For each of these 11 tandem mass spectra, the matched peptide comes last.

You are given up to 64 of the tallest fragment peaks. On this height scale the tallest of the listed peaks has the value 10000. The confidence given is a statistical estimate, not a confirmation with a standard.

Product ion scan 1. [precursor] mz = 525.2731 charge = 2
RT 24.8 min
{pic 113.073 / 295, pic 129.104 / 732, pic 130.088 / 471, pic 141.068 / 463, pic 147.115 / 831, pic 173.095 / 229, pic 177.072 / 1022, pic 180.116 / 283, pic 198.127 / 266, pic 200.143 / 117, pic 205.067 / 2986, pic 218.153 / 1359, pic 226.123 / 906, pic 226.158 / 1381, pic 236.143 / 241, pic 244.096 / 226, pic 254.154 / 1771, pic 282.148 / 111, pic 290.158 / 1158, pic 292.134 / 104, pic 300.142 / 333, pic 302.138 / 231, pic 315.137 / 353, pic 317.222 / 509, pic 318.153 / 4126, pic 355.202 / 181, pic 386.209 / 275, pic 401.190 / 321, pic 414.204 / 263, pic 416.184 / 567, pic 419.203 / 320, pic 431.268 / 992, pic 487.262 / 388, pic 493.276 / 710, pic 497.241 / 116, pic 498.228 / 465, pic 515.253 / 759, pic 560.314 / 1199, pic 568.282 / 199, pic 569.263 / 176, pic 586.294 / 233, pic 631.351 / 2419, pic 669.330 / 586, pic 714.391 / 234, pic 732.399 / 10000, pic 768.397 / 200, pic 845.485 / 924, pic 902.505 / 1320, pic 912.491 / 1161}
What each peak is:
147.115 y1 +K
218.153 y2 +A
317.222 y3 +V
431.268 y4 +N
560.314 y5 +E
631.351 y6 +A
732.399 y7 +T
845.485 y8 +I
902.505 y9 +G
205.067 b2 +M(+15.99)G
318.153 b3 +I
419.203 b4 +T
129.104 y1-H2O
130.088 y1-NH3
200.143 y2-H2O
714.391 y7-H2O
141.068 b2-CH4SO
254.154 b3-CH4SO
300.142 b3-H2O
355.202 b4-CH4SO
401.190 b4-H2O
669.330 b7-CH4SO
768.397 b8-CH4SO
177.072 a2
290.158 a3
493.276 parent-CH4SO 2+
173.095 TA internal
244.096 EN internal
302.138 TAE internal
315.137 AEN internal
414.204 AENV internal
416.184 TAEN internal
Peptide: M(+15.99)GITAENVAK
Match probability: 0.99
Lower-ranked matches: none
Formula: C43H76N12O16S
Theoretical neutral mass: 1048.5223 Da
Cleavages seen: 9 of 9
Precursor neutral mass: 1048.532 Da

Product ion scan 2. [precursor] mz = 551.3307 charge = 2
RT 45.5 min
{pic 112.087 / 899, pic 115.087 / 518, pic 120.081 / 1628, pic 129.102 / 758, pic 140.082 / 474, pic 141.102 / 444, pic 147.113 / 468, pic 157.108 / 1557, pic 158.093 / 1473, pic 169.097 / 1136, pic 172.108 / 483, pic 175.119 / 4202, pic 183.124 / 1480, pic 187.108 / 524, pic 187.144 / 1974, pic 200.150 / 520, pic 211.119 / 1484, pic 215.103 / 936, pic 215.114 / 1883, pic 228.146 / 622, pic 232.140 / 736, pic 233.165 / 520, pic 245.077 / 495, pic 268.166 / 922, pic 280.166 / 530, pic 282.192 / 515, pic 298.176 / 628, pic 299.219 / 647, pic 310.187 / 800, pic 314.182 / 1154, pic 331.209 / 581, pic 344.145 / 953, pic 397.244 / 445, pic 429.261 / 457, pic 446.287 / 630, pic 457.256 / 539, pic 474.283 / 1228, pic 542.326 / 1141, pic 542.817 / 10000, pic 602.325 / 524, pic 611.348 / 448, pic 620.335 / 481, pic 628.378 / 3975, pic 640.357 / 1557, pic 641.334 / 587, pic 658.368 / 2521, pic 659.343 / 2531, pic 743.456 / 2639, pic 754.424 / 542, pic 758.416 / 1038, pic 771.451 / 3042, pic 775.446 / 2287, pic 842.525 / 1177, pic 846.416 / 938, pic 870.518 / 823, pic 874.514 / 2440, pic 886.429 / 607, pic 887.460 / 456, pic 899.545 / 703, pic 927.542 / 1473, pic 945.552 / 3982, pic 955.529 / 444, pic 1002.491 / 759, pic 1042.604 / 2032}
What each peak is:
175.119 y1 +R
232.140 y2 +G
331.209 y3 +V
628.378 y6 +PSI
775.446 y7 +F
874.514 y8 +V
945.552 y9 +A
228.146 b2 +RA
474.283 b4 +VF
658.368 b6 +PS
771.451 b7 +I
870.518 b8 +V
927.542 b9 +G
157.108 y1-H2O
158.093 y1-NH3
215.114 y2-NH3
314.182 y3-NH3
611.348 y6-NH3
758.416 y7-NH3
211.119 b2-NH3
310.187 b3-NH3
457.256 b4-NH3
640.357 b6-H2O
754.424 b7-NH3
200.150 a2
299.219 a3
446.287 a4
743.456 a7
842.525 a8
899.545 a9
542.326 parent-H2O 2+
542.817 parent-NH3 2+
280.166 PSI-H2O internal
298.176 PSI internal
397.244 PSIV internal
112.087 Imm-R-NH3
120.081 Imm-F
Peptide: RAVFPSIVGR
Match probability: 0.99
Lower-ranked matches: none
Formula: C50H84N16O12
Theoretical neutral mass: 1100.6455 Da
Cleavages seen: 8 of 9
Precursor neutral mass: 1100.647 Da

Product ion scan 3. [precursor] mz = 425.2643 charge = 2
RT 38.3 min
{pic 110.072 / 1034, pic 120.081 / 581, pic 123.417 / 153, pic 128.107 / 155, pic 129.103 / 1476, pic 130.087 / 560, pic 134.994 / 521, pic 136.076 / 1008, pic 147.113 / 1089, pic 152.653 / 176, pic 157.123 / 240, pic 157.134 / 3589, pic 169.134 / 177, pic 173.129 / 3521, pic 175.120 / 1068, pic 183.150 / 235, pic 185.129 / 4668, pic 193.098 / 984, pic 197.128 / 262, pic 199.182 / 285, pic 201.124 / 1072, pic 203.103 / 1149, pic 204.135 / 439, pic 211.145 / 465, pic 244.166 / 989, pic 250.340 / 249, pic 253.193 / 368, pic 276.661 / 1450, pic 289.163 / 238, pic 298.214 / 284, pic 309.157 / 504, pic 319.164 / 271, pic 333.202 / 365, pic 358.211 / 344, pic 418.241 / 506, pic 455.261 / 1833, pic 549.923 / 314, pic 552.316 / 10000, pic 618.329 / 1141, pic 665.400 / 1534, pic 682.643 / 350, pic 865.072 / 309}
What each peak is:
147.113 y1 +K
244.166 y2 +P
358.211 y3 +N
455.261 y4 +P
552.316 y5 +P
276.661 y5 2+
665.400 y6 +L
333.202 y6 2+
185.129 b2 +AL
298.214 b3 +L
129.103 y1-H2O
130.087 y1-NH3
157.134 a2
183.150 LP-CO internal
211.145 LP internal
309.157 PPN internal
Peptide: ALLPPNPK
Match probability: 0.99
Lower-ranked matches: none
Formula: C40H68N10O10
Theoretical neutral mass: 848.5120 Da
Cleavages seen: 6 of 7
Precursor neutral mass: 848.514 Da

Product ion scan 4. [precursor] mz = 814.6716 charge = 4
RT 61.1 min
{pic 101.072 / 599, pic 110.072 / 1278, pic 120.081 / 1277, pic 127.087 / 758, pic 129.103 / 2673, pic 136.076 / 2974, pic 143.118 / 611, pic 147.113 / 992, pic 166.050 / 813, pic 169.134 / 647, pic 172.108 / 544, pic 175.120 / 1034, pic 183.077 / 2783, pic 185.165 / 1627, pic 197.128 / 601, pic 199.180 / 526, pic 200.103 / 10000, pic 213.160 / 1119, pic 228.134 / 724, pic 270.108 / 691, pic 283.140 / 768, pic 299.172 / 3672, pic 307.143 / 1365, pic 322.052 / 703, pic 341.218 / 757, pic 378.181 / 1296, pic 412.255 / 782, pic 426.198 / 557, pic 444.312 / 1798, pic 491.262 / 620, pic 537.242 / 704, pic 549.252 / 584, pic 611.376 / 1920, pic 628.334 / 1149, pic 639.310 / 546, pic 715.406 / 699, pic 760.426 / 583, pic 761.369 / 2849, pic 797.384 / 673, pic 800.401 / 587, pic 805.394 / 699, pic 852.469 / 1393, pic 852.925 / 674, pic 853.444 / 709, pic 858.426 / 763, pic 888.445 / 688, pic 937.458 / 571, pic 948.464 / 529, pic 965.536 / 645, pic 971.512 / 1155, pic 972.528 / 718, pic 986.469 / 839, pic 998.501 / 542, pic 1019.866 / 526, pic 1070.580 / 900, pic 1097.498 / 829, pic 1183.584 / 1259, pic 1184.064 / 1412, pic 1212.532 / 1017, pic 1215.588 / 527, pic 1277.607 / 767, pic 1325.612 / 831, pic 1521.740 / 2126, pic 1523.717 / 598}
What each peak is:
147.113 y1 +K
307.143 y2 +C(+57.02)
378.181 y3 +A
491.262 y4 +I
628.334 y5 +H
800.401 y7 +TA
937.458 y8 +H
1097.498 y9 +C(+57.02)
549.252 y9 2+
1212.532 y10 +D
1325.612 y11 +L
1521.740 y13 +PV
761.369 y13 2+
1183.584 y22 2+
948.464 y26 3+
200.103 b2 +AQ
299.172 b3 +V
412.255 b4 +I
965.536 b19 2+
129.103 y1-H2O
183.077 b2-NH3
1070.580 b21-H2O 2+
172.108 a2
169.134 PV-CO internal
185.165 VI-CO internal
197.128 PV internal
213.160 VI internal
228.134 QV internal
283.140 PGQ internal
341.218 QVI internal
101.072 Imm-Q
110.072 Imm-H
136.076 Imm-Y
Peptide: AQVIILNHPGQISAGYAPVLDC(+57.02)HTAHIAC(+57.02)K as its M+1 isotope
Match probability: 0.90
Lower-ranked matches: none
Formula: C143H228N42O41S2
Theoretical neutral mass: 3253.6489 Da
Cleavages seen: 15 of 29
Precursor neutral mass: 3254.657 Da (M+1 peak)

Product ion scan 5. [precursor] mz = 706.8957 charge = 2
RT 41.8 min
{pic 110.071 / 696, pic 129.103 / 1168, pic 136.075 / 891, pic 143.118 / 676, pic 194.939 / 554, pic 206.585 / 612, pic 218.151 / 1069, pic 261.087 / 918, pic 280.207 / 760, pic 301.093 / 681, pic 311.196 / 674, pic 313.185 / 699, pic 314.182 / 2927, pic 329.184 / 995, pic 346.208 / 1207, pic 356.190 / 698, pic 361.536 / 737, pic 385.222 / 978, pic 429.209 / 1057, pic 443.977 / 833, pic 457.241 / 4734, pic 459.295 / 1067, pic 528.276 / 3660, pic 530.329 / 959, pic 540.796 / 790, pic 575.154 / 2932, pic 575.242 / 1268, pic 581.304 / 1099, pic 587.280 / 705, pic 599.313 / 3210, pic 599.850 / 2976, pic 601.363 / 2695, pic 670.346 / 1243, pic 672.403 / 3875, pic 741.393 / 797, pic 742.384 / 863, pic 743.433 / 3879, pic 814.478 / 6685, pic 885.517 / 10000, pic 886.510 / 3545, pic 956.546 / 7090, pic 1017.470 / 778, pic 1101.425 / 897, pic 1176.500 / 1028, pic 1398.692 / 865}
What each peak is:
530.329 y5
601.363 y6 +A
672.403 y7 +A
743.433 y8 +A
814.478 y9 +A
885.517 y10 +A
956.546 y11 +A
Peptide: (+43.01)-RSVAAAAAAAAARGR
Match probability: 0.90
Lower-ranked matches: none
Formula: C56H101N25O18
Theoretical neutral mass: 1411.7756 Da
Cleavages seen: 7 of 14
Precursor neutral mass: 1411.777 Da

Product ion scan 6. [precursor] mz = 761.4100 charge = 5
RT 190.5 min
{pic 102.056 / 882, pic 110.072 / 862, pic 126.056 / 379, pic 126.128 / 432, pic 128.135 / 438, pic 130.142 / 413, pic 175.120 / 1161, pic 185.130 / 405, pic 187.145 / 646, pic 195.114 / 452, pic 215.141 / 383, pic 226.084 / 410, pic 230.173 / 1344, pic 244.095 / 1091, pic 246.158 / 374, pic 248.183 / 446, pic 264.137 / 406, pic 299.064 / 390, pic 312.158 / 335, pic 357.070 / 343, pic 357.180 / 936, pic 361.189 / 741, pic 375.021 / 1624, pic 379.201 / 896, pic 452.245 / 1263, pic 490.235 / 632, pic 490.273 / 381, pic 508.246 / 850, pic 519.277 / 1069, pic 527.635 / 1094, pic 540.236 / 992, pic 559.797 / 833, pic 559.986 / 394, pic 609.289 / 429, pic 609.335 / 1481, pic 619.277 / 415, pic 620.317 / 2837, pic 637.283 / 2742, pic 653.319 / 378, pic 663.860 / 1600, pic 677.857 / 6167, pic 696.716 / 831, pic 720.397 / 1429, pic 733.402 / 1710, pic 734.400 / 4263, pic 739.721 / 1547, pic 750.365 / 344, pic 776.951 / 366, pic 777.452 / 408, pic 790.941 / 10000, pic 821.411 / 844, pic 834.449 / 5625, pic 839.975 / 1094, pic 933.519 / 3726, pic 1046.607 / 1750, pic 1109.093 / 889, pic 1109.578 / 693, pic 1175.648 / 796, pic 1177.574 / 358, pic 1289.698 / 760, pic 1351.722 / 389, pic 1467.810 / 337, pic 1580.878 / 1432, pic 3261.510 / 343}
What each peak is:
175.120 y1 +R
246.158 y2 +A
519.277 y4 +C(+57.02)L
620.317 y5 +T
733.402 y6 +L
834.449 y7 +T
933.519 y8 +V
1046.607 y9 +L
1175.648 y10 +E
1289.698 y11 +N
559.797 b10 2+
677.857 b12 2+ +VH
452.245 b12 3+
1467.810 b13 +L
734.400 b13 2+
1580.878 b14 +L
790.941 b14 2+
527.635 b14 3+
559.986 b15 3+ +P
696.716 b19 3+
1109.093 b20 2+ +E
739.721 b20 3+
357.180 b4-NH3
185.130 LA internal
187.145 TL-CO internal
195.114 PP internal
215.141 TL internal
226.084 NE-H2O internal
244.095 NE internal
379.201 PPPS internal
508.246 PPPSE internal
540.236 PPSEE internal
637.283 PPPSEE internal
653.319 PPSEEL internal
102.056 Imm-E
110.072 Imm-H
Peptide: TKSGNTFRPEVHLLPPPSEELALNELVTLTC(+57.02)LAR
Match probability: 0.90
Lower-ranked matches: none
Formula: C168H276N46O52S
Theoretical neutral mass: 3802.0087 Da
Cleavages seen: 17 of 33
Precursor neutral mass: 3802.014 Da

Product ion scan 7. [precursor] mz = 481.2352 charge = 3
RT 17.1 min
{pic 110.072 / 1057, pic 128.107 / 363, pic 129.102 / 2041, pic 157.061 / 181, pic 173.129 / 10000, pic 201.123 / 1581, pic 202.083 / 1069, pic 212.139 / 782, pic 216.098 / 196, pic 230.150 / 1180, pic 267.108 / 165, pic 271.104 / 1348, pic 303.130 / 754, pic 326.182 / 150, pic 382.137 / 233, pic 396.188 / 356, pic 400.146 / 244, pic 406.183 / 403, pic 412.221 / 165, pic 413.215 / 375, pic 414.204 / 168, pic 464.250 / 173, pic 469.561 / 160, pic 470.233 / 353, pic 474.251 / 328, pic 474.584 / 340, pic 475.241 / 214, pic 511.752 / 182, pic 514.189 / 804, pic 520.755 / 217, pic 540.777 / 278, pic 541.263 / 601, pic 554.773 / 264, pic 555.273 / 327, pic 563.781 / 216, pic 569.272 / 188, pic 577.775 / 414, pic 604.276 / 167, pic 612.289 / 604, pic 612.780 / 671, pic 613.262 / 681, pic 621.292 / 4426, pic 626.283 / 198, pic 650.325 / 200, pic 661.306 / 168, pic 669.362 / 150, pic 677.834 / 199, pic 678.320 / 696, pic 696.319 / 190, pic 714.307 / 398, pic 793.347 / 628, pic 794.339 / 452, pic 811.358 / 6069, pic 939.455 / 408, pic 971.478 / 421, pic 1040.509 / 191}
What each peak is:
271.104 y2 +HD
400.146 y3 +E
514.189 y4 +N
613.262 y5 +V
714.307 y6 +T
811.358 y7 +P
406.183 y7 2+
939.455 y8 +K
470.233 y8 2+
1040.509 y9 +T
520.755 y9 2+
577.775 y10 2+ +N
621.292 y11 2+ +S
677.834 y12 2+ +L
201.123 b2 +SL
382.137 y3-H2O
793.347 y7-H2O
794.339 y7-NH3
511.752 y9-H2O 2+
612.289 y11-H2O 2+
612.780 y11-NH3 2+
173.129 a2
202.083 SN internal
212.139 TK-H2O internal
216.098 NT internal
230.150 TK internal
267.108 EH internal
303.130 SNT internal
412.221 PTVN internal
541.263 PTVNE internal
678.320 PTVNEH internal
110.072 Imm-H
Peptide: SLSNTKPTVNEHD
Match probability: 0.99
Lower-ranked matches: none
Formula: C59H96N18O24
Theoretical neutral mass: 1440.6845 Da
Cleavages seen: 11 of 12
Precursor neutral mass: 1440.684 Da

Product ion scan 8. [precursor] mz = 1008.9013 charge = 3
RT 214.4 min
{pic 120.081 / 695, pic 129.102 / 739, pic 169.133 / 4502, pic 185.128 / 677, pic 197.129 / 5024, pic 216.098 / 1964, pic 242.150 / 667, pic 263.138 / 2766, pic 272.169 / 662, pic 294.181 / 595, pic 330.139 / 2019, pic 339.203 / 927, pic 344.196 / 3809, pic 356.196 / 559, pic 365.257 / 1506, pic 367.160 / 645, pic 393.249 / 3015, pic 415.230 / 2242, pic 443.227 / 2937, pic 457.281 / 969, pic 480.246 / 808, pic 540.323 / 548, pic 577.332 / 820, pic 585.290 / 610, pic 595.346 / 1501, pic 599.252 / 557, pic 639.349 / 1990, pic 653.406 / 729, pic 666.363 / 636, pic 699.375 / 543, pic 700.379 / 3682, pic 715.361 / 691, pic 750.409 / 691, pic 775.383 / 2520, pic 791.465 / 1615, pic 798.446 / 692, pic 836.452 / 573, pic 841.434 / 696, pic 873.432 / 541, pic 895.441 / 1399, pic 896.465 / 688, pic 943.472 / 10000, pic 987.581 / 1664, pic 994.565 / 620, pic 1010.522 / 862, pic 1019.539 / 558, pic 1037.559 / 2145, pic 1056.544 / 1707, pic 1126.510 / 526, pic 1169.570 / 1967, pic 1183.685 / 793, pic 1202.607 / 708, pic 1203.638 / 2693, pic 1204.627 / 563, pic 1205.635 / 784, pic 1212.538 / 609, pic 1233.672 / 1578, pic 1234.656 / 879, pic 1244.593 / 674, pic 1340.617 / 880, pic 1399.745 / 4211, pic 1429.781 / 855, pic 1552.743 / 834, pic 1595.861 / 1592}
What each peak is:
775.383 y7
943.472 y9 +PA
1056.544 y10 +L
1203.638 y11 +F
1399.745 y13 +PV
700.379 y13 2+
1595.861 y15 +PV
798.446 y15 2+
994.565 y19 2+
216.098 b2 +SQ
330.139 b3 +N
443.227 b4 +I
639.349 b6 +PV
1037.559 b10
1233.672 b12 +PV
1429.781 b14 +PV
129.102 y1-H2O
1019.539 b10-H2O
415.230 a4
169.133 PV-CO internal
197.129 PV internal
294.181 PVP internal
344.196 PVF internal
356.196 QNI internal
393.249 VPVP internal
457.281 PVFL internal
595.346 PVPTTV internal
653.406 PVPVFL internal
120.081 Imm-F
Peptide: SQNIPVPTTVPVPVPVPVFLPAPLDSSEK
Match probability: 0.90
Lower-ranked matches: none
Formula: C141H226N32O41
Theoretical neutral mass: 3023.6583 Da
Cleavages seen: 12 of 28
Precursor neutral mass: 3023.682 Da

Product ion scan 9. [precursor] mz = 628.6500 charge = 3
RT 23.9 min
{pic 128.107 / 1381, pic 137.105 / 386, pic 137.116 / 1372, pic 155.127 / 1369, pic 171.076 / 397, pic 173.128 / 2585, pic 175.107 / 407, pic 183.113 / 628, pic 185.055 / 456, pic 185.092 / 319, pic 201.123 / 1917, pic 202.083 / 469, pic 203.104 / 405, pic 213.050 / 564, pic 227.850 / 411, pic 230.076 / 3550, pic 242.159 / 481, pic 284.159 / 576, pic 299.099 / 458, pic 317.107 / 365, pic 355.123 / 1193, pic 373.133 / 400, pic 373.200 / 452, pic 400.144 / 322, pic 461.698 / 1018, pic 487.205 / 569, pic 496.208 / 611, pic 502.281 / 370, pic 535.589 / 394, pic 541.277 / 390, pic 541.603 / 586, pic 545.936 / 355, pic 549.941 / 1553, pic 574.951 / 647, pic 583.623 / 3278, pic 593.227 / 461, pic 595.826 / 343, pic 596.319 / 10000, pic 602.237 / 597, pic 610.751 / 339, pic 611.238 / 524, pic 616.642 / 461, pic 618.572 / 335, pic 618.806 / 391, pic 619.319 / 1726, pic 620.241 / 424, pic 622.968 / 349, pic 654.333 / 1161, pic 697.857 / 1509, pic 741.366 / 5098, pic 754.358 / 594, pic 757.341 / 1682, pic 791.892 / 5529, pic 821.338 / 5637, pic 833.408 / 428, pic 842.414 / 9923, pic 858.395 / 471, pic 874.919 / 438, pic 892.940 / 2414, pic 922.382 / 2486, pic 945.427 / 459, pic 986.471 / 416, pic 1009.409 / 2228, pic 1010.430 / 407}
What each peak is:
654.333 y13 2+
697.857 y14 2+ +S
741.366 y15 2+ +S
791.892 y16 2+ +T
842.414 y17 2+ +T
892.940 y18 2+ +T
201.123 b2 +VT
833.408 y17-H2O 2+
183.113 b2-H2O
284.159 b3-H2O
173.128 a2
622.968 parent-NH3 3+
Peptide: VTTTSSASVTTTSNASGRR
Match probability: 0.90
Lower-ranked matches: none
Formula: C73H130N26O32
Theoretical neutral mass: 1882.9344 Da
Cleavages seen: 6 of 18
Precursor neutral mass: 1882.928 Da

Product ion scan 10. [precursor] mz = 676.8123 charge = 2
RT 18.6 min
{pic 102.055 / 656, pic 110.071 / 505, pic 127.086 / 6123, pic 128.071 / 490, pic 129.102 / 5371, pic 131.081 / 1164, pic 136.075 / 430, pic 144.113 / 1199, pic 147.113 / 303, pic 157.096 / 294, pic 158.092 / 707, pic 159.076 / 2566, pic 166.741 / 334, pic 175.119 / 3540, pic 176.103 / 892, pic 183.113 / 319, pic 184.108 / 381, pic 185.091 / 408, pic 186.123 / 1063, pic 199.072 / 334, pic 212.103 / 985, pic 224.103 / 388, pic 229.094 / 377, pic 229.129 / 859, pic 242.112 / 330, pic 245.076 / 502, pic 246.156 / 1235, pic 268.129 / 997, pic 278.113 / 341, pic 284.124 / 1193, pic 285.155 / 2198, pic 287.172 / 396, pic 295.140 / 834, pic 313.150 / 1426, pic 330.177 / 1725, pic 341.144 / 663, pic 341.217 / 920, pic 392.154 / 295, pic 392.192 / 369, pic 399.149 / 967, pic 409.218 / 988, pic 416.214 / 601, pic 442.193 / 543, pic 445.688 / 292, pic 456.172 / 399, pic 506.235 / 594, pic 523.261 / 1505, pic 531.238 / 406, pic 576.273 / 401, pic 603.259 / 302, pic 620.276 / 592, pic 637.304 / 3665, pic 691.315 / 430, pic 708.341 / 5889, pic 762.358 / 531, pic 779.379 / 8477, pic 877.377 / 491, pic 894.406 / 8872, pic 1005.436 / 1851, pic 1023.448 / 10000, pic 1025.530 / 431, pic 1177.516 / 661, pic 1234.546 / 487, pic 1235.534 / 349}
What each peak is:
175.119 y1 +R
246.156 y2 +A
409.218 y3 +Y
523.261 y4 +N
637.304 y5 +N
708.341 y6 +A
779.379 y7 +A
894.406 y8 +D
1023.448 y9 +E
576.273 y10 2+ +K
330.177 b3 +(+43.01)-TGK
158.092 y1-NH3
229.129 y2-NH3
392.192 y3-NH3
506.235 y4-NH3
620.276 y5-NH3
691.315 y6-NH3
762.358 y7-NH3
877.377 y8-NH3
1005.436 y9-H2O
313.150 b3-NH3
442.193 b4-NH3
186.123 GK internal
229.094 NN internal
245.076 ED internal
278.113 NY internal
392.154 NNY internal
102.055 Imm-E
136.075 Imm-Y
Peptide: (+43.01)-TGKEDAANNYAR
Match probability: 0.98
Lower-ranked matches: none
Formula: C54H85N19O22
Theoretical neutral mass: 1351.6117 Da
Cleavages seen: 10 of 11
Precursor neutral mass: 1351.610 Da

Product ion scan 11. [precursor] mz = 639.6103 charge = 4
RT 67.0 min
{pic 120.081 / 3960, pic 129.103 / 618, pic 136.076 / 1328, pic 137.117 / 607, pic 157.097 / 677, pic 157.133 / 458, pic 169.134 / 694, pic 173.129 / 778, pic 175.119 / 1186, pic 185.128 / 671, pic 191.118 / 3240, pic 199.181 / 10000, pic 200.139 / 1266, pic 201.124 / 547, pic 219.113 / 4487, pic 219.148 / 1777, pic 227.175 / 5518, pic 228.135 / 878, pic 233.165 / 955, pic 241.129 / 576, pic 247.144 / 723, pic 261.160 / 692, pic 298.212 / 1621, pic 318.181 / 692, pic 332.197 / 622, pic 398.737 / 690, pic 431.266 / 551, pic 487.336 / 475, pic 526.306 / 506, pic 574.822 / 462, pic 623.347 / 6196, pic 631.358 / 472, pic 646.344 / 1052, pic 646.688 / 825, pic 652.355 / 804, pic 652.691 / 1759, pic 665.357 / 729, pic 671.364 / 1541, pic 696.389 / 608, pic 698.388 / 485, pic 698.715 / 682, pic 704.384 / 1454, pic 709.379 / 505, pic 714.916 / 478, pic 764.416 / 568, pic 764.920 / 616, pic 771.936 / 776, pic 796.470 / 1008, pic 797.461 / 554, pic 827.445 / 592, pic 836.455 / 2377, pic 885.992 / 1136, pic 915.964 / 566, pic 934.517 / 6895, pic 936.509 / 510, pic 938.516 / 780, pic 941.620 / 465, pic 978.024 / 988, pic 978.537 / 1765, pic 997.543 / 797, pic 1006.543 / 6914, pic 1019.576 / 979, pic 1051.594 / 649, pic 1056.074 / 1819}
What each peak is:
487.336 y4
771.936 y13 2+
836.455 y14 2+ +E
885.992 y15 2+ +V
934.517 y16 2+ +P
623.347 y16 3+
978.024 y17 2+ +S
652.355 y17 3+
1006.543 y18 2+ +G
671.364 y18 3+
1056.074 y19 2+ +V
704.384 y19 3+
227.175 b2 +II
298.212 b3 +A
200.139 y3-NH3 2+
827.445 y14-H2O 2+
997.543 y18-H2O 2+
199.181 a2
157.097 VG internal
157.133 IA-CO internal
185.128 IA internal
120.081 Imm-F
652.691 y17 3+ isotope
Peptide: IIAFVGSPVEDN(+0.98)EKDLVKLAKRL
Match probability: 0.90
Lower-ranked matches: none
Formula: C116H195N29O35
Theoretical neutral mass: 2554.4370 Da
Cleavages seen: 10 of 22
Precursor neutral mass: 2554.412 Da

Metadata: Sample organism: Homo sapiens. Which fragmentation method? HCD.